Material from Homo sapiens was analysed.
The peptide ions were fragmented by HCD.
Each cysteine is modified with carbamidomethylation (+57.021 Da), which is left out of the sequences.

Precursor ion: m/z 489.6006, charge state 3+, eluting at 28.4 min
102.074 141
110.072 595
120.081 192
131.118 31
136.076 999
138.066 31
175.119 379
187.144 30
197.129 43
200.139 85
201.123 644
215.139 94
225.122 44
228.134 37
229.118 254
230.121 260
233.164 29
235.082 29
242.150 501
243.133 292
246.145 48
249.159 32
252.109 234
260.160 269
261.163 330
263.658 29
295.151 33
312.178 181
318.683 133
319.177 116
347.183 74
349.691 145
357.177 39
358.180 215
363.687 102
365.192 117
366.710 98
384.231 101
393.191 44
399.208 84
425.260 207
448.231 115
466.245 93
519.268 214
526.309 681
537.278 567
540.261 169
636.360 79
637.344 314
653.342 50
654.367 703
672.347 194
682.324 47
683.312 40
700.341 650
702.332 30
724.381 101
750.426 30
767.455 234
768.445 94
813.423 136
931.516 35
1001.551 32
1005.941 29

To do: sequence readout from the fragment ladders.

From precursor m/z 489.6006 and charge 3+, the neutral mass comes to 1465.780 Da.

The y series goes from the C-terminus, and its starting value is water plus a proton (19.018):
y1 175.119: +156.101 = R
y2 312.178: +137.059 = H
y3 425.260: +113.082 = L/I
y4 526.309: +101.049 = T
y5 654.367: +128.058 = Q
y6 767.455: +113.088 = L/I
y8 1001.551: +234.096 = tentatively A + Y, or F + S, or H + P, order unknown
Last y ion to whole peptide (MH+): 465.24 = a gap, left open

The b ladder begins at 1.007 (a proton) and is read from the N-terminus:
b2 252.109: +251.102 = tentatively H + N, order unknown
b3 365.192: +113.083 = L/I
b4 466.245: +101.053 = T
b5 537.278: +71.033 = A
b6 700.341: +163.063 = Y
b7 813.423: +113.082 = L/I

Result: (251.102 Da)LTAYLQTLHR, incomplete where a mass is shown. L stands for leucine or isoleucine, which have the same mass.

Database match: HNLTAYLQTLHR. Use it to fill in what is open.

HN weighs 251.102, for the gap of 251.102.
Calculated mass 1465.779 Da; observed 1465.780 Da.

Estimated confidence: 0.99
Peak identities: 136.076 immonium Y | 654.367 y5 | 526.309 y4 | 700.341 b6 | 110.072 immonium H | 537.278 b5 | 242.150 LQ internal | 175.119 y1 | 637.344 y5-NH3 | 252.109 b2 | 767.455 y6 | 519.268 b5-H2O | 425.260 y3 | 672.347 a6 | 312.178 y2 | 813.423 b7 | 318.683 y5-H2O^2 | 365.192 b3 | 319.177 y5-NH3^2 | 448.231 b4-H2O | 384.231 y6^2 | 215.139 LT internal | 466.245 b4 | 200.139 NL-CO internal | 636.360 y5-H2O | 347.183 b3-H2O | 682.324 b6-H2O | 197.129 LT-H2O internal | 683.312 b6-NH3 | 228.134 NL internal | 295.151 y2-NH3 | 1001.551 y8 | 750.426 y6-NH3 | 187.144 LT-CO internal | 235.082 b2-NH3 | 263.658 y4^2